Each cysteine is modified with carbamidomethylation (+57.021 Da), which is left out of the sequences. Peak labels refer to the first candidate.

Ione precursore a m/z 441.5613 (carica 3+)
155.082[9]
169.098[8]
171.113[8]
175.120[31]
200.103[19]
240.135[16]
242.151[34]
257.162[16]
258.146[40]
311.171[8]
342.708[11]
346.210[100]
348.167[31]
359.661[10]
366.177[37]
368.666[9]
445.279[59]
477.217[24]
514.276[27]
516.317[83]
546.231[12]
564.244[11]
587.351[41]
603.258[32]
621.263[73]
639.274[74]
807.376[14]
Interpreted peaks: y3 = 346.21, y4 = 445.28, y5 = 516.32, y6 = 587.35, y7++ = 342.71, b3 = 366.18, b6 = 639.27, b7++ = 368.67, b8 = 807.38, y2-H2O = 257.16, y2-NH3 = 258.15, b3-H2O = 348.17, b4-H2O = 477.22, b5-H2O = 564.24, b6-H2O = 621.26, b7-H2O++ = 359.66, int(GP) = 155.08, int(PA) = 169.10, int(AV) = 171.11, int(AQ) = 200.10, int(PAA) = 240.14, int(AAV) = 242.15
Candidate: EVHESGPAAVAQK [high]
Mods: none
Calculated mass: 1321.6626 Da
Error: -0.4 ppm
Matched intensity: 87%
Bond coverage: 6 of 12
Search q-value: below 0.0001
Protein match: Agmatinase (speB-3, Q5LQM1)
Position in protein: 219-231
Species: Ruegeria pomeroyi
Observed mass: 1321.662 Da
Order not fixed by the main ion series: E1-H3, E4-G6, A11-K13

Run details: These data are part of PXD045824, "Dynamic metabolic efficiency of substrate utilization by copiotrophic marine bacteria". Species listed for the study: Alteromonas macleodii and Ruegeria pomeroyi DSS-3. The enzyme used for digestion was trypsin. Measurements were performed with Orbitrap Fusion as the instrument.